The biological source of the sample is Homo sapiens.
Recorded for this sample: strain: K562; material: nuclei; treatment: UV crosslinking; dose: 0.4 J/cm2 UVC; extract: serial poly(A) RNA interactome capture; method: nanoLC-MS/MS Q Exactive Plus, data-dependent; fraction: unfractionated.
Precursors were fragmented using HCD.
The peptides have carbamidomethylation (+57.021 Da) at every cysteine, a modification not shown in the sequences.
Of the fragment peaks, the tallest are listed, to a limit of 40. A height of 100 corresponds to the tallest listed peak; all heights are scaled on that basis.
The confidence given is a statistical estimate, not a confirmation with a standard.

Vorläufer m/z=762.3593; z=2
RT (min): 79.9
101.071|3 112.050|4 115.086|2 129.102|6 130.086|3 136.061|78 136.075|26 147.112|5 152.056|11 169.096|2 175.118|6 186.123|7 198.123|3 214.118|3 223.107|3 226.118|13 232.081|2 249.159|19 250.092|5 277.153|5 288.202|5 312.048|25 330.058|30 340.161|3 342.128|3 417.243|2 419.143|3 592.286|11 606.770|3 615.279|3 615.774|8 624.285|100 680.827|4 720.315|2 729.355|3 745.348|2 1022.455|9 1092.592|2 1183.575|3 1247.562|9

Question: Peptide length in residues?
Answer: Peptide length = 12 residues.

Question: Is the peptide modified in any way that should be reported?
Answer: Yes, report oxidation on M6.

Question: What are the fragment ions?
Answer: 175.118 y1 +R; 288.202 y2 +L; 417.243 y3 +E; 1022.455 y8; 1247.562 y10 +PQ; 624.285 y10^2; 680.827 y11^2 +L; 277.153 b2 +YL; 592.286 y10-CH4SO^2; 615.279 y10-H2O^2; 615.774 y10-NH3^2; 249.159 a2; 198.123 int(PQ-CO); 226.118 int(PQ); 340.161 int(PQN); 101.071 immonium Q; 136.075 immonium Y

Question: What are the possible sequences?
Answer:
#1 YLPQNM[+15.9949]TQDELR 99%

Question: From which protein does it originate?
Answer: ELAV-like protein 1 (ELAVL1, Q15717), residues 26 to 37.